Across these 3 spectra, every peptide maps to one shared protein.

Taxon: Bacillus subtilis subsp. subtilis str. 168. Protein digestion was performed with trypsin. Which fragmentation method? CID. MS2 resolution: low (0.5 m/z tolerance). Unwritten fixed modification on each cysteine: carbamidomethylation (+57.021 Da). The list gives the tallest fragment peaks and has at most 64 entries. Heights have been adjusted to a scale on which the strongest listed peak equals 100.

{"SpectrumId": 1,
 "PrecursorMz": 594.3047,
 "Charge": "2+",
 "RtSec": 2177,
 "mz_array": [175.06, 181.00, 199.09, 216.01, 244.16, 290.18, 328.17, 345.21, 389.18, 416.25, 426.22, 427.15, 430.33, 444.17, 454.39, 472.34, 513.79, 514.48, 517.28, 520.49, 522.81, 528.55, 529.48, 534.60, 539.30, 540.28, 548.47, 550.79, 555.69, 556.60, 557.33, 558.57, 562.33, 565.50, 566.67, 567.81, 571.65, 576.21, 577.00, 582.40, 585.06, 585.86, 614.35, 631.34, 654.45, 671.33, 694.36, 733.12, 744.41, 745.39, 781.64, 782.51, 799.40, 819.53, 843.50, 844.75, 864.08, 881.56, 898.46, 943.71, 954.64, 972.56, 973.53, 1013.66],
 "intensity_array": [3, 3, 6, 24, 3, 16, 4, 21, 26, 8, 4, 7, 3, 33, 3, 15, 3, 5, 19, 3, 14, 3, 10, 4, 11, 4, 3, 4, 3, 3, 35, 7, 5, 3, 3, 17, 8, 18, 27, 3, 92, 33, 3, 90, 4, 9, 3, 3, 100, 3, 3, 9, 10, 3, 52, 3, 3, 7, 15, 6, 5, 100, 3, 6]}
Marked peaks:
  175.06 y1 +R
  290.18 y2 +D
  389.18 y3 +V
  517.28 y4 +Q
  631.34 y5 +N
  744.41 y6 +L
  843.50 y7 +V
  972.56 y8 +E
  550.79 y9++ +Q
  216.01 b2 +SQ
  345.21 b3 +E
  444.17 b4 +V
  557.33 b5 +L
  671.33 b6 +N
  799.40 b7 +Q
  898.46 b8 +V
  614.35 y5-NH3
  199.09 b2-NH3
  328.17 b3-NH3
  426.22 b4-H2O
  427.15 b4-NH3
  539.30 b5-H2O
  416.25 a4
  585.06 parent-H2O++
  745.39 y6 iso1
  973.53 y8 iso1
Suggested sequence: SQEVLNQVDR
ID confidence: 0.99

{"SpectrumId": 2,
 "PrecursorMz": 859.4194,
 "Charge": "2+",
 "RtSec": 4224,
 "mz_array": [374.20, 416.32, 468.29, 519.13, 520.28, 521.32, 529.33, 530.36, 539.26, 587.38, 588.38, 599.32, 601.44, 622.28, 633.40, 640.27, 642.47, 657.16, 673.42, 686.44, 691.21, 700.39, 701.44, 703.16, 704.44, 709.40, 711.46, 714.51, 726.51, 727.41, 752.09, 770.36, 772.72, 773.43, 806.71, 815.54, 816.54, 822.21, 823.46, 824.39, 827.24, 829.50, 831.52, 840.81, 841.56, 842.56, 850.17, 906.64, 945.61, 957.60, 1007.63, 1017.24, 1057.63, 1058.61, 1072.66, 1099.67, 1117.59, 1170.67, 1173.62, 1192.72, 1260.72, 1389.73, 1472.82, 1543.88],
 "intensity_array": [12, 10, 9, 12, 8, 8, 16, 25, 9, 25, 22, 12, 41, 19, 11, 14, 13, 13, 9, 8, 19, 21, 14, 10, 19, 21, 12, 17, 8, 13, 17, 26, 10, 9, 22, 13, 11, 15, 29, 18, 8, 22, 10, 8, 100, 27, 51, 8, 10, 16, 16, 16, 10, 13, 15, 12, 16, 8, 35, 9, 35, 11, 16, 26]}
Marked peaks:
  416.32 y3 +QIR
  530.36 y4 +N
  601.44 y5 +A
  714.51 y6 +I
  829.50 y7 +D
  957.60 y8 +Q
  1072.66 y9 +D
  1173.62 y10 +T
  587.38 y10++
  1260.72 y11 +S
  1389.73 y12 +E
  752.09 y13++ +L
  1117.59 b10
  1543.88 b14
  1170.67 b11-H2O
  850.17 parent-H2O++
Suggested sequence: NTLESTDQDIANQIR
ID confidence: 0.99

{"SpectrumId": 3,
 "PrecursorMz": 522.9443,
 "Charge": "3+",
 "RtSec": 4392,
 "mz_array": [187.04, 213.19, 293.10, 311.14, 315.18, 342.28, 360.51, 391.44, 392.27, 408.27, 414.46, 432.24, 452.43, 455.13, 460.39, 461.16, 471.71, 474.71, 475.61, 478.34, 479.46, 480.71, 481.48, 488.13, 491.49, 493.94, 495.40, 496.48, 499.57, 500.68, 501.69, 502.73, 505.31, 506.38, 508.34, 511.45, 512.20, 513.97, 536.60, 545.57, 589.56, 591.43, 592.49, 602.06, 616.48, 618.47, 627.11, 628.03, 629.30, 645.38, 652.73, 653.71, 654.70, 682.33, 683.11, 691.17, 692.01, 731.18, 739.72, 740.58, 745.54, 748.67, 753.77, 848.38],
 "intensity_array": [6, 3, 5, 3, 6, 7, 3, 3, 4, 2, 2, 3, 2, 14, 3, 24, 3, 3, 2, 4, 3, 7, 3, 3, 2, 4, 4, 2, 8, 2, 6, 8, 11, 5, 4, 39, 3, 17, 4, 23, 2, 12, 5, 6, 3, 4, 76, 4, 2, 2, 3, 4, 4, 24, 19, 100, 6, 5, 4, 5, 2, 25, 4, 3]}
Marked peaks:
  591.43 y5
  545.57 y9++
  627.11 y10++ +Y
  691.17 y11++ +Q
  748.67 y12++ +D
  499.57 y12+++
  187.04 b2 +AD
  315.18 b3 +Q
  478.34 b4 +Y
  848.38 b7 +EQL
  455.13 y11-H2O+++
  461.16 b4-NH3 or y11+++
  682.33 y11-H2O++ or y11-NH3++
  592.49 y5 iso1
Suggested sequence: ADQYEQLKPSFIK
ID confidence: 0.99

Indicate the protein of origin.
Protein YukE (yukE, C0SP85).

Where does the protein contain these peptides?
SQEVLNQVDR (23-32), ADQYEQLKPSFIK (53-65), NTLESTDQDIANQIR (82-96).

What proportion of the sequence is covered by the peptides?
A total of 38 of 97 residues (39%).